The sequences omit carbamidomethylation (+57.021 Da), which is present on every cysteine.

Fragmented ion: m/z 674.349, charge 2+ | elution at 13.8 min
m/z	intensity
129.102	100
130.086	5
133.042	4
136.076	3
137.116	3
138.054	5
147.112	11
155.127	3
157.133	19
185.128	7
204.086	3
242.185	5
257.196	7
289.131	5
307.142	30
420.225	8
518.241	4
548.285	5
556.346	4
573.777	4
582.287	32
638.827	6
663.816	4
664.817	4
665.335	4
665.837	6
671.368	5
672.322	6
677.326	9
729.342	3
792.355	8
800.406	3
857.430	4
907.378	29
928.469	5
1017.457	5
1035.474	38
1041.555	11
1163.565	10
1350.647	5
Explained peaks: 147.112 -> y1 +K; 307.142 -> y2 +C; 420.225 -> y3 +L; 548.285 -> y4 +Q; 677.326 -> y5 +E; 792.355 -> y6 +D; 907.378 -> y7 +D; 1035.474 -> y8 +K; 518.241 -> y8^2; 1163.565 -> y9 +K; 582.287 -> y9^2; 638.827 -> y10^2 +L; 185.128 -> b2 +AL; 556.346 -> b5 +KKD; 671.368 -> b6 +D; 800.406 -> b7 +E; 928.469 -> b8 +Q; 1041.555 -> b9 +L; 129.102 -> y1-H2O; 130.086 -> y1-NH3; 289.131 -> y2-H2O; 1017.457 -> y8-H2O; 573.777 -> y9-NH3^2; 157.133 -> a2; 665.837 -> precursor-NH3^2; 242.185 -> LK internal; 257.196 -> KK internal; 133.042 -> immonium C(cam)
Candidates, best first:
1) ALKKDDEQLCK, 99%
Modified residues: only the fixed ones | Intensity explained: 89% | Backbone bonds with an ion: 10 of 10 | Source protein: Structural maintenance of chromosomes protein 6 (SMC6, Q96SB8) | Residues: 376-386 | Taxon: Homo sapiens | Neutral mass: 1346.683 Da | Order not fixed by the main ion series: none

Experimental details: The sample under study is from Homo sapiens. Recorded for this sample: extract: whole proteome; method: triplex SILAC (light/medium/heavy), basic reversed-phase fractionation, Q Exactive; silac mix: light lenalidomide 1 uM, medium lenalidomide 10 uM, heavy DMSO; fraction: 07. The proteins underwent trypsin digestion. How were the ions fragmented? By HCD.